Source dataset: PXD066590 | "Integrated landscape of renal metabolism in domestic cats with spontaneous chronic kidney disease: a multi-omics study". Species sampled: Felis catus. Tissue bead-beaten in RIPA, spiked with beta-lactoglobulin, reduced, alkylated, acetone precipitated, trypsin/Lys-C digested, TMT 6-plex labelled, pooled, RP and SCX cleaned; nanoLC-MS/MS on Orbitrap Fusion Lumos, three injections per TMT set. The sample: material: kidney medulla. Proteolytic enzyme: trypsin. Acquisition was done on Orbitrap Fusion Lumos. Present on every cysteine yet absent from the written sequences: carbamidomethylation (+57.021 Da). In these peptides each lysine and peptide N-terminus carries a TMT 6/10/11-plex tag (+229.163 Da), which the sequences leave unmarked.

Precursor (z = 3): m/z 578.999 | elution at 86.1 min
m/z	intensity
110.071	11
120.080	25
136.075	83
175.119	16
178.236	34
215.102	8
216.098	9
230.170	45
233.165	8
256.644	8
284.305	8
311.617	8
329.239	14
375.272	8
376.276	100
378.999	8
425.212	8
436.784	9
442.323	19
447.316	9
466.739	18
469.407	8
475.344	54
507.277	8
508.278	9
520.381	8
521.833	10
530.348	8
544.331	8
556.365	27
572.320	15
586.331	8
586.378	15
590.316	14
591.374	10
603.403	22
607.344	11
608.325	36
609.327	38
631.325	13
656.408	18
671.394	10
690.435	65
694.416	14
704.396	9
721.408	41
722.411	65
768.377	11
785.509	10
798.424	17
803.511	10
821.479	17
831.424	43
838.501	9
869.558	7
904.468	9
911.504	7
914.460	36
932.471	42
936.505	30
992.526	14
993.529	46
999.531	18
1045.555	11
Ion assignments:
* 376.276 = y1
* 690.435 = y4
* 475.344 = y2
* 230.170 = intact tag
* 831.424 = b5
* 932.471 = b6
* 914.460 = b6-H2O
* 556.365 = b3
* 603.403 = y3
* 442.323 = b2
* 586.378 = y3-NH3
* 329.239 = b1
* 590.316 = y8++
* 1045.555 = b7
* 803.511 = y5
* 785.509 = y5-H2O
Rank 1: VLNCDTISQVK
Match probability: 99%
Modifications: only the fixed ones
Calculated monoisotopic mass: 1733.9752 Da
Bond coverage: 9 of 10
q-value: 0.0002
From protein: Sema domain-containing protein (UBA7, A0ABI7ZKW7)
Neutral mass: 1733.975 Da